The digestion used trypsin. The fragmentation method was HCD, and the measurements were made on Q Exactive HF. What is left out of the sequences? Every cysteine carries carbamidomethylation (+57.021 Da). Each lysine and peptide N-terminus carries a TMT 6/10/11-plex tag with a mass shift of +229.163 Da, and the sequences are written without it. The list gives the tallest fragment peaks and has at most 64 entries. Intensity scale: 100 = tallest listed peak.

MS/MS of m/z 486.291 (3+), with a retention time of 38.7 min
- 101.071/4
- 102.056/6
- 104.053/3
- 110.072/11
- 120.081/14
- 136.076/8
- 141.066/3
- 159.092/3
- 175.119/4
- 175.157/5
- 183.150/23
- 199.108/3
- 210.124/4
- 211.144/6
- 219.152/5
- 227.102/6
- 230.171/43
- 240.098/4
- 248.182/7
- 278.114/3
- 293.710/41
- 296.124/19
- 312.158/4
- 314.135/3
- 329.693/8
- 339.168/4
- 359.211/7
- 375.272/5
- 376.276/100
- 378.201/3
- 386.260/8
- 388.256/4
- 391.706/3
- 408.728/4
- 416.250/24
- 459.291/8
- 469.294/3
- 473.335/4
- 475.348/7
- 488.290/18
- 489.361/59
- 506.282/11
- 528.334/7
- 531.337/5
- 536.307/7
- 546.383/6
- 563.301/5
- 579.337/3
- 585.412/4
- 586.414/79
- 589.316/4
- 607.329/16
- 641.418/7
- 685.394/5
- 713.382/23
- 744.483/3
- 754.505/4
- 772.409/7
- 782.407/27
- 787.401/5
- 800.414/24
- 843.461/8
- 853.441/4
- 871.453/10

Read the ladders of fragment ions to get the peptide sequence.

A neutral mass of 1455.851 Da follows from the precursor at m/z 486.291 with charge 3+.

Reading the y ions from the C-terminus, with water plus a proton (19.018) as the start:
y1 376.276: +357.258 = K(+229.16)
y2 489.361: +113.085 = L/I
y3 586.414: +97.053 = P
y5 744.483: +158.069 = maybe A + S, or G + T; order not shown
Gap between the last y ion and the whole peptide (MH+): 712.38 = an unresolved gap

Reading the b ions from the N-terminus, with a proton (1.007) as the start:
b1 416.250: +415.243 = W with the terminal +229.16
b? 713.382: +297.132 = an unresolved gap
b? 800.414: +87.032 = S
b? 871.453: +71.039 = A
Delta mass, final b ion to full peptide (MH+ minus water): 567.39 = an unresolved gap

These steps get as far as W<297.132>SAPLK, leaving the gaps open. L stands for leucine or isoleucine, which have the same mass.

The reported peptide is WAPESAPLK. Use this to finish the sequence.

- APE: calculated 297.132, observed 297.132
Peptide mass: 1455.849 Da (calculated).

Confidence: secure, 99%
Assignments:
- immonium E, 102.06
- immonium W, 159.09
- internal PL-CO, 183.15
- internal PE-CO, 199.11
- internal PL, 211.14
- internal PE, 227.10
- whole tag, 230.17
- y3 2+, 293.71
- internal PES-H2O, 296.12
- internal PES, 314.14
- y1, 376.28
- a1, 388.26
- b1, 416.25
- a2, 459.29
- y2, 489.36
- y3, 586.41
- b4, 713.38
- y5, 744.48
- b5-H2O, 782.41
- b5, 800.41
- a6, 843.46
- b6-H2O, 853.44
- b6, 871.45